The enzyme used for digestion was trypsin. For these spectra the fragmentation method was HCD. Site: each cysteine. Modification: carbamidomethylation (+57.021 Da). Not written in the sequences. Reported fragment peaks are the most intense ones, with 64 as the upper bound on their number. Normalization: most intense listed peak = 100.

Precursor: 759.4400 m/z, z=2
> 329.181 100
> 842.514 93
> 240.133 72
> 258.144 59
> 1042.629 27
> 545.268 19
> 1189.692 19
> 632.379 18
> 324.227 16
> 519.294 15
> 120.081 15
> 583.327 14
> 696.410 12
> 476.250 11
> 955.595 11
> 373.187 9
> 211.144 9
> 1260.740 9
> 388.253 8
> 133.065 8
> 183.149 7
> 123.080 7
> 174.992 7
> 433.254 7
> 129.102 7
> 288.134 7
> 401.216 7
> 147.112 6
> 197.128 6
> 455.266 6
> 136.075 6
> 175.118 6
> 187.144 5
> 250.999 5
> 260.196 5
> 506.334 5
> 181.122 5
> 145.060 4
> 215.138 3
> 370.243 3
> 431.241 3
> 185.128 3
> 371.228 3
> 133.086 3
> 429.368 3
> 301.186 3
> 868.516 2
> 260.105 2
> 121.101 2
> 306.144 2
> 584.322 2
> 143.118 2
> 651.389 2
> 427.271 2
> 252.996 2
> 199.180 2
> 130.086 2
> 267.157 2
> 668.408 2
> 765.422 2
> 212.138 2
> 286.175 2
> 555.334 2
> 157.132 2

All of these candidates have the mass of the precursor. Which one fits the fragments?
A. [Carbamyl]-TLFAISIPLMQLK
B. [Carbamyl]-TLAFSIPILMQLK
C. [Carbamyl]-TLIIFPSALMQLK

B
Ion matches (b and y): 11 for A, 14 for B and 9 for C.

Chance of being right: 0.99
Fragment assignments: 120.081 (immonium F), 129.102 (y1-H2O+), 130.086 (y1-NH3+), 145.060 (b1+), 147.112 (y1+), 157.132 (int LA-CO), 183.149 (int IP-CO), 185.128 (int LA), 211.144 (int IP), 240.133 (b2-H2O+), 258.144 (b2+), 260.105 (int MQ), 260.196 (y2+), 288.134 (int AFS-H2O), 301.186 (a3+), 306.144 (int AFS), 324.227 (int IPI), 329.181 (b3+), 370.243 (y3-H2O+), 371.228 (y3-NH3+), 373.187 (int LMQ), 388.253 (y3+), 455.266 (int PILM), 476.250 (b4+), 519.294 (y4+), 545.268 (b5-H2O+), 583.327 (int PILMQ), 632.379 (y5+), 696.410 (int PILMQL), 842.514 (y7+), 955.595 (y8+), 1042.629 (y9+), 1189.692 (y10+), 1260.740 (y11+)